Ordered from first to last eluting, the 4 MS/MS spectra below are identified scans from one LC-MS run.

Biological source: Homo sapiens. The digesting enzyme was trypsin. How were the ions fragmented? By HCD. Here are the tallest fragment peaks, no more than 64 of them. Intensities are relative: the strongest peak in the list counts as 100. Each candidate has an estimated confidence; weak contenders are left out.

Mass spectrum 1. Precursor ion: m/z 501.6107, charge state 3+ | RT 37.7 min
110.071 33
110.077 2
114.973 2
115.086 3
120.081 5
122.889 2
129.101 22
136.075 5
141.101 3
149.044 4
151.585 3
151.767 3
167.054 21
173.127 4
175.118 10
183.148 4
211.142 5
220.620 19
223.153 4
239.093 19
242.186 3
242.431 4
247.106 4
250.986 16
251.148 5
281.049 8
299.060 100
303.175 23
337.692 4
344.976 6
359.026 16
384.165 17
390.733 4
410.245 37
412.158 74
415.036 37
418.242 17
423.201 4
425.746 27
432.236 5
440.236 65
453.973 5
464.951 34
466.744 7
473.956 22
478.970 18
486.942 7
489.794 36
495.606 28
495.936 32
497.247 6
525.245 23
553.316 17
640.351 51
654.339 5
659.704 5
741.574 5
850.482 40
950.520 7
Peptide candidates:
1. [-17.0265]-QYHIKPLSLHQR - near certain
Annotation: 110.071 Imm-H; 136.075 Imm-Y; 175.118 y1; 183.148 PL-28 internal; 211.142 PL internal; 220.620 y3^2+; 223.153 HI-28 internal; 242.186 IK internal; 247.106 a2; 251.148 HI internal; 303.175 y2; 384.165 a3; 410.245 y10^3+; 412.158 b3; 423.201 y3-17; 425.746 y7^2+; 432.236 b7^2+; 440.236 y3; 466.744 b8-18^2+; 489.794 y8^2+; 495.606 parent-18^3+; 495.936 parent-17^3+; 497.247 a4; 525.245 b4; 553.316 y4; 640.351 y5; 850.482 y7; 950.520 b8

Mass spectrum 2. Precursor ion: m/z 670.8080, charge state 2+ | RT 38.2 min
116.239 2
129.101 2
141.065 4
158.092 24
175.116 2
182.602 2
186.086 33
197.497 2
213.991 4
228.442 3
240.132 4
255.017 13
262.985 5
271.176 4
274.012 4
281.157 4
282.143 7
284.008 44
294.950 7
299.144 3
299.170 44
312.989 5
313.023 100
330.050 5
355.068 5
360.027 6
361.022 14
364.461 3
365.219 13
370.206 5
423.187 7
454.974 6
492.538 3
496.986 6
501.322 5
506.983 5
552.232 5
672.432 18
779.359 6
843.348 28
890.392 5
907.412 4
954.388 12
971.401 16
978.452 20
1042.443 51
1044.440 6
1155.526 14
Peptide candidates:
1. NALAQYQEM[+15.9949]EK - near certain
Annotation: 129.101 y1-18; 158.092 a2; 186.086 b2; 271.176 a3; 281.157 b3-18; 282.143 b3-17; 299.170 b3; 370.206 b4; 423.187 y3; 552.232 y4; 843.348 y6; 907.412 y7-64; 954.388 y7-17; 971.401 y7; 978.452 y8-64; 1042.443 y8; 1155.526 y9

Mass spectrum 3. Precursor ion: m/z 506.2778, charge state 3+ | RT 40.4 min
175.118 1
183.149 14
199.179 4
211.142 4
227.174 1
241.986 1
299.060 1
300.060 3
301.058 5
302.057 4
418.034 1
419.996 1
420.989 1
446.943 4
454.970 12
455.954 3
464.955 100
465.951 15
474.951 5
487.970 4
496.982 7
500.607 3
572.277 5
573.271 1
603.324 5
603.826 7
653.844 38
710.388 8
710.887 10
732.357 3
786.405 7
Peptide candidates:
1. PITGFLRPSTQSGR - very likely
Annotation: 175.118 y1; 183.149 a2; 211.142 b2; 500.607 parent-17^3+; 603.324 y11^2+; 603.826 y11^2+ 13C; 653.844 y12^2+; 710.388 y13^2+; 710.887 y13^2+ 13C; 732.357 y7

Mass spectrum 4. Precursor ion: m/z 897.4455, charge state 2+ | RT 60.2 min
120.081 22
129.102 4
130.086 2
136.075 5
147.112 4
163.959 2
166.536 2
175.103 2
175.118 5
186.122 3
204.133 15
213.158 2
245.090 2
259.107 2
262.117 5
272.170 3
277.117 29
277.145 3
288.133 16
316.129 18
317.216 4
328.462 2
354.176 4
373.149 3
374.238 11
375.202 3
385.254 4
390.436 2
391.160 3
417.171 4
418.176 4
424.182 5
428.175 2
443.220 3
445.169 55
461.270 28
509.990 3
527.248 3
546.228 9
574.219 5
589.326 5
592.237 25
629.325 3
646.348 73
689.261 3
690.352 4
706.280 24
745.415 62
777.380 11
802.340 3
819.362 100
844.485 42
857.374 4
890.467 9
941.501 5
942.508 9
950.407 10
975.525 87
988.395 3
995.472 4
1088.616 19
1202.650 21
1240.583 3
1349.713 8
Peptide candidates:
1. [-17.0265]-QGFEFNIMVVGQSGLGK - near certain
Annotation: 120.081 Imm-F; 129.102 y1-18; 130.086 y1-17; 147.112 y1; 186.122 y2-18; 204.133 y2; 259.107 FE-18 internal; 262.117 FN internal; 277.117 FE internal; 288.133 a3; 316.129 b3; 317.216 y3; 373.149 EFN-18 internal; 374.238 y4; 375.202 FNI internal; 391.160 EFN internal; 417.171 a4; 424.182 FEF internal; 445.169 b4; 461.270 y5; 589.326 y6; 592.237 b5; 629.325 y7-17; 646.348 y7; 706.280 b6; 745.415 y8; 802.340 b7-17; 819.362 b7; 844.485 y9; 950.407 b8; 975.525 y10; 1088.616 y11; 1202.650 y12; 1349.713 y13